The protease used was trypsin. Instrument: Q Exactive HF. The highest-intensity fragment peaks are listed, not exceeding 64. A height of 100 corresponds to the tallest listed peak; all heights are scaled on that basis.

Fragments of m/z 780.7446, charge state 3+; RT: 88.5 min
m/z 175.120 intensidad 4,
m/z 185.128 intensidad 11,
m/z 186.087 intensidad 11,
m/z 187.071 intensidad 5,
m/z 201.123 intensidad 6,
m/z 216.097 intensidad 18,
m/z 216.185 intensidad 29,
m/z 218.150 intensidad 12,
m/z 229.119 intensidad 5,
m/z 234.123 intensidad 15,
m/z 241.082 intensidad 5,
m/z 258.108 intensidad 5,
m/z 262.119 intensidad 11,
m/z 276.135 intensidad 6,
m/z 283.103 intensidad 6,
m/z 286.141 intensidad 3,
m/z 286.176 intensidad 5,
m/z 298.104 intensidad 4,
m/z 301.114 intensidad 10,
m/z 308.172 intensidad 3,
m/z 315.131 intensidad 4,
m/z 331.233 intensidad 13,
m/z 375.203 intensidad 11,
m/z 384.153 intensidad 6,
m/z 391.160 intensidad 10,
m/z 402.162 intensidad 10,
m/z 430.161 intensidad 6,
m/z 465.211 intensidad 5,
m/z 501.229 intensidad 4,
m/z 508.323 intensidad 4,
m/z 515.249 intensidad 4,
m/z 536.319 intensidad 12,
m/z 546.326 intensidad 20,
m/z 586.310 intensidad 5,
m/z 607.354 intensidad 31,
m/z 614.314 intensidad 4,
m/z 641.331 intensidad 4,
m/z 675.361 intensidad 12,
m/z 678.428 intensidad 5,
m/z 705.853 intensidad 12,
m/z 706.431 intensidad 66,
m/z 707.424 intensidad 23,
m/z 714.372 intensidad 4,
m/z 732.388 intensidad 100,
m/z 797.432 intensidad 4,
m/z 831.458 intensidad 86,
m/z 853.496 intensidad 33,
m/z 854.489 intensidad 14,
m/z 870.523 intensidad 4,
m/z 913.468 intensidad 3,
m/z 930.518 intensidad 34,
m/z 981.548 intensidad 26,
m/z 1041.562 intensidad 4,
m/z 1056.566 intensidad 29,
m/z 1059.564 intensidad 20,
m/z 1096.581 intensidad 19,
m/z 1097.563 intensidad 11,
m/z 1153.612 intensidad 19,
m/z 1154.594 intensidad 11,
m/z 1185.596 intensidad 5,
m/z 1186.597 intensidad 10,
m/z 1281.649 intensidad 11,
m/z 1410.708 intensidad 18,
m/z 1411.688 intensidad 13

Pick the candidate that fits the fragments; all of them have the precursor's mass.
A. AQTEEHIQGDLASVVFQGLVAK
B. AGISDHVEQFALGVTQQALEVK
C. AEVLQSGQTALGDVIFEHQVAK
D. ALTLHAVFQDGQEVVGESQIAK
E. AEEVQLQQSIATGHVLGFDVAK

Selected: D, ALTLHAVFQDGQEVVGESQIAK. Matches (b and y ions) = 2 for A, 1 for B, 2 for C, 22 for D and 2 for E.

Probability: 99%
Labelled peaks: 185.128 (b2), 186.087 (internal GQ), 187.071 (internal GE), 201.123 (y2-NH3), 216.097 (internal SQ), 218.150 (y2), 229.119 (internal EV), 258.108 (internal QE), 276.135 (internal FQ), 286.141 (internal VGE), 286.176 (b3), 301.114 (internal QDG), 308.172 (internal HAV), 315.131 (internal GQE), 331.233 (y3), 375.203 (internal VFQ), 391.160 (internal FQD), 402.162 (internal GESQ), 508.323 (a5), 536.319 (b5), 546.326 (y5), 607.354 (b6), 614.314 (y12-NH3++), 641.331 (b12++), 675.361 (y6), 678.428 (a7), 705.853 (b13++), 706.431 (b7), 714.372 (y7-H2O), 732.388 (y7), 831.458 (y8), 853.496 (b8), 930.518 (y9), 981.548 (b9), 1041.562 (y10-H2O), 1059.564 (y10), 1096.581 (b10), 1097.563 (b21++), 1153.612 (b11), 1281.649 (b12), 1410.708 (b13)